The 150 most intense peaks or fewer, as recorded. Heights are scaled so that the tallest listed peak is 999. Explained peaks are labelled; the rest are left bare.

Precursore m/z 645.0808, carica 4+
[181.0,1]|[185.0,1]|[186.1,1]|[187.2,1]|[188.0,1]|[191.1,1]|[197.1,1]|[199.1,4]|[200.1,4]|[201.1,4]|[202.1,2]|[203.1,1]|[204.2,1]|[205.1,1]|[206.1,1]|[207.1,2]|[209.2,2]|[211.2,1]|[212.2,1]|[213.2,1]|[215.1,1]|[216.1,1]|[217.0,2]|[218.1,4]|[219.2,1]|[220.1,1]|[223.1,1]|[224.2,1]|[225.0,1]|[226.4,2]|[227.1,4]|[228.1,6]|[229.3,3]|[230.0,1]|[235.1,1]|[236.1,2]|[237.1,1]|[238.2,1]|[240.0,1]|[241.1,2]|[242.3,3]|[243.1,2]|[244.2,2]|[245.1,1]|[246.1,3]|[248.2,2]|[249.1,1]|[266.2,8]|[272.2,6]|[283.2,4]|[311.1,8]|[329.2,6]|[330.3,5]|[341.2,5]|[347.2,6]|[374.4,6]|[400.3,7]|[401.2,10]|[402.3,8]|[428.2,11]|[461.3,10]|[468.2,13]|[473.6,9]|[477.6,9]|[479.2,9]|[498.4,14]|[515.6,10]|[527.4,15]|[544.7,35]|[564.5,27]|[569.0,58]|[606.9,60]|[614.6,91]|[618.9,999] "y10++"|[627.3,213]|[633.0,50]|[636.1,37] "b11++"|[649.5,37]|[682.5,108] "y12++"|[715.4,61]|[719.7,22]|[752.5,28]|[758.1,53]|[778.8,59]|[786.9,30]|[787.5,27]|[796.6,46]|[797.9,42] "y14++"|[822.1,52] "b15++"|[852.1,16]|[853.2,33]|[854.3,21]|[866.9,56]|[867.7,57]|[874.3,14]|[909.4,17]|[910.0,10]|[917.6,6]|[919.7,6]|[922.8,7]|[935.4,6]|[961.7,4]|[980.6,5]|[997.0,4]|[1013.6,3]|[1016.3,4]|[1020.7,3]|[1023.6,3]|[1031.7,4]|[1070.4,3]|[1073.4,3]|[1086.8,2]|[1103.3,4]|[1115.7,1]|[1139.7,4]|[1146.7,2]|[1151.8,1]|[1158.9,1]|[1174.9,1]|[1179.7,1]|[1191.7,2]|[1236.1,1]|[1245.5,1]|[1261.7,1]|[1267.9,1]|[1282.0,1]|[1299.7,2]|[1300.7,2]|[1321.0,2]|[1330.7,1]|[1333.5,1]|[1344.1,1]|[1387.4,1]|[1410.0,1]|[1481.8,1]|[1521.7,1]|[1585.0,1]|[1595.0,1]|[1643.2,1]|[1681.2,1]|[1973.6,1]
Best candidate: YQR(+10)PLLMAETGAEGDLR(+10)GDWLR(+10) (0.30); other (0.70)

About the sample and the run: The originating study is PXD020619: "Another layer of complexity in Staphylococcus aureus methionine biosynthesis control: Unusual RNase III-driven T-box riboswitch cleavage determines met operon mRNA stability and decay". The sample comes from Staphylococcus aureus subsp. aureus str. Newman. Recorded for this sample: strain: Newman; material: cells; medium: chemically defined medium without methionine; treatment: methionine addition after methionine deprivation; dose: 10 mM methionine. Enzyme: trypsin. Low-resolution MS/MS; allow 0.5 m/z on fragment masses.